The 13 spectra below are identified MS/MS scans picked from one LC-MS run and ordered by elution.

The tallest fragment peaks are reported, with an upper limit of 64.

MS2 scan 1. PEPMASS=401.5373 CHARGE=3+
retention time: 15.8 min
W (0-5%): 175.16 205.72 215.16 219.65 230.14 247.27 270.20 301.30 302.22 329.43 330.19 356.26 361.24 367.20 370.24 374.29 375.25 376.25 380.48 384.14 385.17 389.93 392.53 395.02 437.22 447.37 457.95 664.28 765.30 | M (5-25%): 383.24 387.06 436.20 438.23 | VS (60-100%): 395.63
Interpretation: (tmt)-AHTC(nem)FNR (very high, 99%)
Mass error: +3.0 ppm | Order not shown by the fragments: A1-H2, F5-N6
Ion assignments:
* 175.16 = y1
* 219.65 = b2(2+)
* 270.20 = b3(2+)
* 383.24 = y5(2+)
* 395.63 = p-H2O(3+)
* 436.20 = y3
* 437.22 = y3 iso1
* 438.23 = b2
* 664.28 = y4
* 765.30 = y5

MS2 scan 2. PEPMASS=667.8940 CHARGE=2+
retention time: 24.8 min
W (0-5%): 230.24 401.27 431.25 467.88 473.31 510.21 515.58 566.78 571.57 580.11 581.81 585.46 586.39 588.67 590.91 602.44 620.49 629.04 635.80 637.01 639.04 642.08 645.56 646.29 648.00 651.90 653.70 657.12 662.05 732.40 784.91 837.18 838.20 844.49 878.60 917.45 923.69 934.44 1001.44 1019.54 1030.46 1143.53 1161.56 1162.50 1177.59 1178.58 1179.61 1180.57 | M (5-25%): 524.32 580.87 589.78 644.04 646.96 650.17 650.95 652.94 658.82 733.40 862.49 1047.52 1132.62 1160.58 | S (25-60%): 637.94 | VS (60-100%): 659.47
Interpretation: (tmt)-SREFANLIR (very high, 99%)
Mass error: +4.9 ppm | Order not shown by the fragments: S1-R2, F4-N6
Ion assignments:
* 401.27 = y3
* 473.31 = b2
* 524.32 = b7(2+)
* 580.87 = b8(2+)
* 602.44 = b3
* 658.82 = p-H2O(2+)
* 733.40 = y6
* 844.49 = y7-H2O
* 862.49 = y7
* 917.45 = b6-NH3
* 934.44 = b6
* 1030.46 = b7-NH3
* 1047.52 = b7
* 1132.62 = a8
* 1143.53 = b8-NH3
* 1160.58 = b8
* 1161.56 = b8 iso1

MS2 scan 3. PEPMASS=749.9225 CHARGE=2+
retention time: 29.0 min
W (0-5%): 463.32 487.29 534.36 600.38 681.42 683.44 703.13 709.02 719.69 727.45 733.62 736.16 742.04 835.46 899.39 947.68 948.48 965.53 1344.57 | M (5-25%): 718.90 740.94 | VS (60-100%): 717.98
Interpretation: (tmt)-EQIM(ox)AFASK(tmt) (high, 90%)
Mass error: +2.5 ppm | Order not shown by the fragments: E1-Q2, M4-F6, S8-K9
Ion assignments:
* 463.32 = y2
* 487.29 = b2
* 534.36 = y3
* 600.38 = b3
* 740.94 = p-H2O(2+)
* 965.53 = b6

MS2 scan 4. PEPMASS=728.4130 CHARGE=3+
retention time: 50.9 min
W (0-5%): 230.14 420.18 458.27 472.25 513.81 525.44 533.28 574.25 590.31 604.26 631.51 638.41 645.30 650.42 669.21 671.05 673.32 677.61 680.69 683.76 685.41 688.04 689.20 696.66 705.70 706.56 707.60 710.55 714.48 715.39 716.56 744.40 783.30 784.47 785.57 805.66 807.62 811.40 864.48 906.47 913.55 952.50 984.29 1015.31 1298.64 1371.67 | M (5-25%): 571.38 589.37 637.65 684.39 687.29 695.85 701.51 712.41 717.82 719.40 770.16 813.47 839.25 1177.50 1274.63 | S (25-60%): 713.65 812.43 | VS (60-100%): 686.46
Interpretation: (tmt)-DLLLQPPPQLGHAGAEAAR (very high, 99%)
Mass error: +5.0 ppm | Order not shown by the fragments: D1-L2, P8-Q9, G14-R19
Ion assignments:
* 420.18 = y9(2+)
* 458.27 = b2
* 571.38 = b3
* 574.25 = y6
* 589.37 = y12(2+)
* 645.30 = y7
* 684.39 = b4
* 686.46 = y14(2+)
* 701.51 = b11(2+)
* 784.47 = a5
* 812.43 = b5
* 813.47 = b5 iso1
* 952.50 = y10
* 1177.50 = y12
* 1274.63 = y13
* 1371.67 = y14

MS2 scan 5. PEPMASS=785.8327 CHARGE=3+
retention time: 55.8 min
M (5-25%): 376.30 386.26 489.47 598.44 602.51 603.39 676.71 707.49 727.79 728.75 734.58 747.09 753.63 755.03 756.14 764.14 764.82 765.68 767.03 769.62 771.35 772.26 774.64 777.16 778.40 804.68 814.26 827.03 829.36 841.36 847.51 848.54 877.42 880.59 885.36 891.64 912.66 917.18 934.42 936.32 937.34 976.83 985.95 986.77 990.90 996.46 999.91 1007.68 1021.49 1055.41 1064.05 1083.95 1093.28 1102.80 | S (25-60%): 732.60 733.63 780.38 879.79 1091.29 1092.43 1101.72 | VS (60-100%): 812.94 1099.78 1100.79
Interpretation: (tmt)-RVLPPVIFK(tmt)DENLK(tmt) (very high, 99%)
Mass error: +4.4 ppm | Order not shown by the fragments: P4-V6, F8-K9
Ion assignments:
* 376.30 = y1
* 386.26 = b1
* 489.47 = y2
* 598.44 = b3
* 603.39 = y3
* 676.71 = y7(2+)
* 732.60 = y4
* 755.03 = b9(2+)
* 812.94 = b10(2+)
* 829.36 = y5-H2O
* 847.51 = y5
* 848.54 = y5 iso1
* 877.42 = b11(2+)
* 879.79 = y11(2+)
* 891.64 = b6
* 934.42 = b12(2+)
* 936.32 = y12(2+)
* 985.95 = y13(2+)
* 990.90 = b13(2+)

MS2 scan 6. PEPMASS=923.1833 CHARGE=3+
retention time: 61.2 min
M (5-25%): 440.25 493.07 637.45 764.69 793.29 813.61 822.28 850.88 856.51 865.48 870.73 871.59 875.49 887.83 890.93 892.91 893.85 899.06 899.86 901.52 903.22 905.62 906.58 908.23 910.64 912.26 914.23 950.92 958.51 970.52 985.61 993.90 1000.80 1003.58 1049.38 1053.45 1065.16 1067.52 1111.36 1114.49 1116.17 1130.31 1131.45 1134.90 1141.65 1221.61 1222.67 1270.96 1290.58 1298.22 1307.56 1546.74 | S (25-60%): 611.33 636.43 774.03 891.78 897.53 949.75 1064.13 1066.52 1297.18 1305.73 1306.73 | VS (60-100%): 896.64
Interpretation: (tmt)-GFSDK(tmt)LDFLEGDQK(tmt)PVER (high, 90%)
Mass error: +4.3 ppm | Order not shown by the fragments: G1-D4, K5-D7, F8-D12, Q13-K14, P15-E17
Ion assignments:
* 611.33 = b7(2+)
* 636.43 = b4
* 637.45 = b4 iso1
* 774.03 = y11(2+)
* 865.48 = b17(3+)
* 985.61 = y6
* 1066.52 = y14(2+)
* 1134.90 = b14(2+)
* 1221.61 = b7
* 1222.67 = b7 iso1
* 1297.18 = b17(2+)
* 1546.74 = y11

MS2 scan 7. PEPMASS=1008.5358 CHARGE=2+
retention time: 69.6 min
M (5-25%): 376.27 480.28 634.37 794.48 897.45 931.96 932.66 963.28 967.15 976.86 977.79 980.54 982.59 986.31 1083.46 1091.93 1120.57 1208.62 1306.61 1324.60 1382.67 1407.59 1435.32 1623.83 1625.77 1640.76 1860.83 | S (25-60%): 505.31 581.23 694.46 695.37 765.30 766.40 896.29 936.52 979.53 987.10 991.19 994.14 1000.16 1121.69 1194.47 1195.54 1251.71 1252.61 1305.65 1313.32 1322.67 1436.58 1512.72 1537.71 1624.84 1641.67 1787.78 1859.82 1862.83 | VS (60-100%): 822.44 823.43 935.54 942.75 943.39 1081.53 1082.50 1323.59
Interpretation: (tmt)-YSTIQIANMMEEK(tmt) (very high, 99%)
Mass error: +4.8 ppm | Order not shown by the fragments: A7-N8
Ion assignments:
* 376.27 = y1
* 480.28 = b2
* 505.31 = y2
* 581.23 = b3
* 634.37 = y3
* 694.46 = b4
* 765.30 = y4
* 794.48 = a5
* 822.44 = b5
* 896.29 = y5
* 897.45 = y5 iso1
* 935.54 = b6
* 936.52 = b6 iso1
* 1081.53 = y7
* 1120.57 = b8
* 1194.47 = y8
* 1251.71 = b9
* 1305.65 = y9-NH3
* 1306.61 = y9-NH3 iso1
* 1322.67 = y9
* 1323.59 = y9 iso1
* 1382.67 = b10
* 1623.83 = y12
* 1640.76 = b12
* 1641.67 = b12 iso1

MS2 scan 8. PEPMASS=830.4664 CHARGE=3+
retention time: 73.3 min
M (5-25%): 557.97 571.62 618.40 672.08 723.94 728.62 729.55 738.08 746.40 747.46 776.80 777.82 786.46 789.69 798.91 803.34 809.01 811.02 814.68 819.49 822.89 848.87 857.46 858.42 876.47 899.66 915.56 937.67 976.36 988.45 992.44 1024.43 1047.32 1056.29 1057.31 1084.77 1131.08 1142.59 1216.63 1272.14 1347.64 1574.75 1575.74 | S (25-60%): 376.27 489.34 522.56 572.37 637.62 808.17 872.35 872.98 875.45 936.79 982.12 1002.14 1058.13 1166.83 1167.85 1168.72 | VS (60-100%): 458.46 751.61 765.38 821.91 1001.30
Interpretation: (tmt)-NVK(tmt)DQVMC(nem)IEQEIK(tmt) (very high, 99%)
Mass error: +5.4 ppm | Order not shown by the fragments: N1-V2, K3-D4
Ion assignments:
* 376.27 = y1
* 458.46 = b4(2+)
* 489.34 = y2
* 522.56 = b5(2+)
* 618.40 = y3
* 637.62 = b7(2+)
* 723.94 = y9(2+)
* 746.40 = y4
* 751.61 = b8(2+)
* 798.91 = b9-H2O(2+)
* 808.17 = b9(2+)
* 857.46 = y5-H2O
* 858.42 = y5-NH3
* 872.35 = b10(2+)
* 875.45 = y5
* 876.47 = y5 iso1
* 915.56 = b4
* 936.79 = b11(2+)
* 988.45 = y6
* 1001.30 = b12(2+)
* 1024.43 = y12(2+)
* 1142.59 = b6
* 1216.63 = y7
* 1347.64 = y8
* 1574.75 = y10

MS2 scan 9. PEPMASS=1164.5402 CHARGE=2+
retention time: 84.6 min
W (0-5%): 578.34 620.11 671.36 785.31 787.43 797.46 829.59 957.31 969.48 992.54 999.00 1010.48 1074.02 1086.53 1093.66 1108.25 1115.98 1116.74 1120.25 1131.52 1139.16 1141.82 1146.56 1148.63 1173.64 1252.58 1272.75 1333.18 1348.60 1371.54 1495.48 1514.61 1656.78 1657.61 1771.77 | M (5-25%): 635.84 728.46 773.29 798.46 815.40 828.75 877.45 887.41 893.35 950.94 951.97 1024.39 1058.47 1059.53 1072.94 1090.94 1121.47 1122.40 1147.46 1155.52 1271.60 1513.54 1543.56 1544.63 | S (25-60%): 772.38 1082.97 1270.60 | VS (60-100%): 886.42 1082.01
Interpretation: (tmt)-RVWGSPGGEDTGDLDEFDF (very high, 99%)
Mass error: +4.9 ppm | Order not shown by the fragments: R1-W3, P6-G7, G8-D10, G12-D13
Ion assignments:
* 635.84 = b10(2+)
* 671.36 = b3
* 728.46 = b4
* 772.38 = b13(2+)
* 785.31 = y6
* 787.43 = a5
* 797.46 = b5-H2O
* 798.46 = b5-NH3
* 815.40 = b5
* 886.42 = b15(2+)
* 950.94 = b16(2+)
* 957.31 = y8
* 969.48 = b7
* 1024.39 = b17(2+)
* 1058.47 = y9
* 1059.53 = y9 iso1
* 1072.94 = b18-H2O(2+)
* 1082.01 = b18(2+)
* 1252.58 = b10-H2O
* 1270.60 = b10
* 1271.60 = b10 iso1
* 1371.54 = b11
* 1495.48 = y14-H2O
* 1513.54 = y14
* 1514.61 = y14 iso1
* 1543.56 = b13
* 1544.63 = b13 iso1
* 1656.78 = b14
* 1771.77 = b15

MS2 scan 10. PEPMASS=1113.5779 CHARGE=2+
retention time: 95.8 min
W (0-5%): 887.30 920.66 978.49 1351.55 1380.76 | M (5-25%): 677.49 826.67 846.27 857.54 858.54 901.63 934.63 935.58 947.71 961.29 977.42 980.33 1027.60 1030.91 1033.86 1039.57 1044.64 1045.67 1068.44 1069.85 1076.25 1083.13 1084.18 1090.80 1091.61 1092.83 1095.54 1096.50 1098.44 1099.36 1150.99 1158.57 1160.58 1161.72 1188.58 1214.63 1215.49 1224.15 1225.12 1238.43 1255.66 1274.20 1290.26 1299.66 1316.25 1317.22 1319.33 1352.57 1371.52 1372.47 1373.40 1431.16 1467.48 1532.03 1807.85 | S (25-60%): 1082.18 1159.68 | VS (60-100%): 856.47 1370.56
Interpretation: (tmt)-ISELSGC(nem)NPDPQIVPFR (high, 90%)
Mass error: +2.7 ppm | Order not shown by the fragments: I1-C7, P11-V14, P15-R17
Ion assignments:
* 856.47 = y7
* 857.54 = y7 iso1
* 1044.64 = b7
* 1045.67 = b7 iso1
* 1068.44 = y9
* 1158.57 = b8
* 1238.43 = b9-NH3
* 1255.66 = b9
* 1352.57 = b10-H2O
* 1370.56 = b10
* 1371.52 = b10 iso1
* 1807.85 = b14

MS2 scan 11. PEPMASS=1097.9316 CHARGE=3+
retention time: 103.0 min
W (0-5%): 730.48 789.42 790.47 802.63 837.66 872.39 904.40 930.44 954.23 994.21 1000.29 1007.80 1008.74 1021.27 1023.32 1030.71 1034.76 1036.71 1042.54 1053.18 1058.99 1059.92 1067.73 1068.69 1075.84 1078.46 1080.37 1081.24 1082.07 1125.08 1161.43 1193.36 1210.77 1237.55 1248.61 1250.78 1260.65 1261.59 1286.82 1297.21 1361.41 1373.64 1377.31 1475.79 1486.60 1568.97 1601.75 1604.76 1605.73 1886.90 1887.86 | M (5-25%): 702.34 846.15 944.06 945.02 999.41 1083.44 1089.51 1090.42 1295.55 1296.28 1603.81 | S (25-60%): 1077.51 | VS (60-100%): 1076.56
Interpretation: (tmt)-EVEDGLGLSMLIDSQNNQYILTK(tmt)PR (high, 90%)
Mass error: +4.4 ppm | Order not shown by the fragments: E1-D4, G5-L6, G7-L8, N16-L21, T22-R25
Ion assignments:
* 702.34 = b4
* 730.48 = y4
* 846.15 = y12(2+)
* 872.39 = b6
* 1042.54 = b8
* 1082.07 = y16(2+)
* 1210.77 = y19(2+)
* 1260.65 = b10
* 1373.64 = b11
* 1475.79 = y10
* 1486.60 = b12
* 1601.75 = b13
* 1603.81 = y11
* 1604.76 = y11 iso1

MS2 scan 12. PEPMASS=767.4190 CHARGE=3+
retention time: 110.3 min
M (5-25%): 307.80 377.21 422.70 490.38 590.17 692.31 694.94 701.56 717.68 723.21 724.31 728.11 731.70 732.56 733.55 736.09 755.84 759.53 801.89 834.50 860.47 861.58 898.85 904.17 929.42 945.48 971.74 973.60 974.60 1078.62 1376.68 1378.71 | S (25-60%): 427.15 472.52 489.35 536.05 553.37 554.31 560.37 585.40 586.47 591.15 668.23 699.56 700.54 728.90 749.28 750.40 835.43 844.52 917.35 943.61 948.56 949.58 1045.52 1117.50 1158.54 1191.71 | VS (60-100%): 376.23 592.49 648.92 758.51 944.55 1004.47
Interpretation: (tmt)-RIDMVPELLSSNLC(nem)SLR (high, 90%)
Mass error: +5.2 ppm | Order not shown by the fragments: R1-D3, M4-V5, P6-E7, N12-R17
Ion assignments:
* 307.80 = b3(2+)
* 422.70 = b5(2+)
* 536.05 = b7(2+)
* 592.49 = b8(2+)
* 648.92 = b9(2+)
* 692.31 = b10(2+)
* 728.90 = y12(2+)
* 736.09 = b11(2+)
* 844.52 = b5
* 917.35 = y7
* 1004.47 = y8
* 1117.50 = y9

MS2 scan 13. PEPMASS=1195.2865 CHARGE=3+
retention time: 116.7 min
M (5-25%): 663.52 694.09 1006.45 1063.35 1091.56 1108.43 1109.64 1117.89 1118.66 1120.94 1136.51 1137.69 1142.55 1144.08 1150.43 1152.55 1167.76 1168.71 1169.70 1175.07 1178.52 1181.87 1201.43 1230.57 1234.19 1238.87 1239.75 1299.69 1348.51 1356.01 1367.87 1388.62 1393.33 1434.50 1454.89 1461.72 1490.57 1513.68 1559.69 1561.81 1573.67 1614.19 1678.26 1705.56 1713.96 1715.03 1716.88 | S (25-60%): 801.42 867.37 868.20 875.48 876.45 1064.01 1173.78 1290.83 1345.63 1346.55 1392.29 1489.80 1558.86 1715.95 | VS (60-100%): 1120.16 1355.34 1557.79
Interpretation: (tmt)-NTQLDLMSK(tmt)EDFMNIC(nem)IEPDTVSK(tmt) (high, 90%)
Mass error: +4.1 ppm | Order not shown by the fragments: N1-D5, L6-K9, E10-D11, F12-M13, P19-D20, T21-K24
Ion assignments:
* 663.52 = y4
* 801.42 = b5
* 867.37 = b11(2+)
* 875.48 = y6
* 1006.45 = b13(2+)
* 1064.01 = b14(2+)
* 1120.16 = b15(2+)
* 1234.19 = b16(2+)
* 1290.83 = b17(2+)
* 1345.63 = y9
* 1355.34 = b18(2+)
* 1392.29 = y19(2+)
* 1489.80 = b9
* 1715.95 = b11-H2O

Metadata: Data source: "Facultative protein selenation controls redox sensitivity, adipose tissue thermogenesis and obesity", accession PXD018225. Sample species: Mus musculus. The protein sample was treated with trypsin for digestion. Instrument: LTQ Orbitrap Velos, CID. Fragment tolerance: 0.5 m/z.